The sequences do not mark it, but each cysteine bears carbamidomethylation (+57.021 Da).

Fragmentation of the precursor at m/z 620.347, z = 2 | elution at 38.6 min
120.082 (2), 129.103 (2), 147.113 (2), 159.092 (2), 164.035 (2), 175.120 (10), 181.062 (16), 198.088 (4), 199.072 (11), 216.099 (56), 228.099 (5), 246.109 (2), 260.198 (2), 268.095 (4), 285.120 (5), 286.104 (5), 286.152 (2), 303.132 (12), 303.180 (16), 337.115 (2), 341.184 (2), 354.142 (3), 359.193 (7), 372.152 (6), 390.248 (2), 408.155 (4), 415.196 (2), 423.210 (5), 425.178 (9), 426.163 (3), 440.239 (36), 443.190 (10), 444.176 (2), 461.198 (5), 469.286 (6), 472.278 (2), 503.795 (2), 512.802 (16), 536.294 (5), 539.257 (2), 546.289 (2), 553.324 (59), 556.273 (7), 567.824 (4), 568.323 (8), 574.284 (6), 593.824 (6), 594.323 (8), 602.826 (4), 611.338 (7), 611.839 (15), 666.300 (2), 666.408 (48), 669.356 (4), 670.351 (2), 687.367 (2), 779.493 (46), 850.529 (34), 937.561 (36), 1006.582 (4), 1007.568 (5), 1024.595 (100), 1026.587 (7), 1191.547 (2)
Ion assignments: 175.120 y1 +R, 303.180 y2 +Q, 440.239 y3 +H, 553.324 y4 +L, 666.408 y5 +I, 779.493 y6 +L, 390.248 y6++, 850.529 y7 +A, 937.561 y8 +S, 469.286 y8++, 1024.595 y9 +S, 512.802 y9++, 216.099 b2 +SQ, 303.132 b3 +S, 461.198 b5 +SA, 574.284 b6 +L, 687.367 b7 +I, 286.152 y2-NH3, 423.210 y3-NH3, 536.294 y4-NH3, 1006.582 y9-H2O, 1007.568 y9-NH3, 503.795 y9-H2O++, 567.824 y10-H2O++, 568.323 y10-NH3++, 198.088 b2-H2O, 199.072 b2-NH3, 285.120 b3-H2O, 286.104 b3-NH3, 372.152 b4-H2O, 443.190 b5-H2O, 444.176 b5-NH3, 556.273 b6-H2O, 669.356 b7-H2O, 670.351 b7-NH3, 546.289 a6, 611.338 precursor-H2O++, 611.839 precursor-NH3++, 228.099 internal SSA-H2O, 246.109 internal SSA, 359.193 internal SSAL
Candidate peptides: {"SQSSALILHQR": "99%"}
Formula: C52H90N18O17 | Intensity explained: 88% | Backbone bonds with an ion: 9 of 10 | Source protein: Zinc finger protein 396 (ZNF396, Q96N95) | Protein's organism: Homo sapiens | Order not shown by the fragments: S1-Q2

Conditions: The sample was taken from Homo sapiens. Fragmentation was carried out by HCD.